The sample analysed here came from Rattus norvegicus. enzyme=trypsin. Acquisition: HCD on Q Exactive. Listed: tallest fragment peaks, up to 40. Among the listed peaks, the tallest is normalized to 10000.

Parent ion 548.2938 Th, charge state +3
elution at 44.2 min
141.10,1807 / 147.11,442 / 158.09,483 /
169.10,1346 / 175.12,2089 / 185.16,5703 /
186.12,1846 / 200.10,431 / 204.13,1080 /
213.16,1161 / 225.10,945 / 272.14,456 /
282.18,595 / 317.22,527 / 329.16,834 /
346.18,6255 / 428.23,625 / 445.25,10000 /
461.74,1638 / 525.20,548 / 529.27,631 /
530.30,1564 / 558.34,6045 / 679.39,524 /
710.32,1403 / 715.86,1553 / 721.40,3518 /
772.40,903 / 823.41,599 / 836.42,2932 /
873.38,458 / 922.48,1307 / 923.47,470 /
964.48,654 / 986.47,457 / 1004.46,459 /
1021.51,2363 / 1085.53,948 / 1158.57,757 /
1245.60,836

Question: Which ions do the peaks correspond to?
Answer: y4 (445.25) | y3 (346.18) | y5 (558.34) | a2 (185.16) | y6 (721.40) | y7 (836.42) | y9 (1021.51) | y1 (175.12) | b8++ (461.74) | y12++ (715.86) | b8 (922.48) | b2 (213.16) | b9 (1085.53) | int SH (225.10) | y13++ (772.40) | y11 (1245.60) | y3-NH3 (329.16) | y10 (1158.57) | y8 (964.48) | y4-NH3 (428.23) | b6 (679.39) | y1-NH3 (158.09) | y2-NH3 (272.14)

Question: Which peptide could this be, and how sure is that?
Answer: VLK[Carbamidomethyl]SHGQDYLVGNR - 0.85

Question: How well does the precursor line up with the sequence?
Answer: By calculation the m/z is 548.2935, which means an error of +0.5 ppm.

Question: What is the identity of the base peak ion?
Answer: m/z 445.25 is y4: the last 4 residues (VGNR), charge 1+.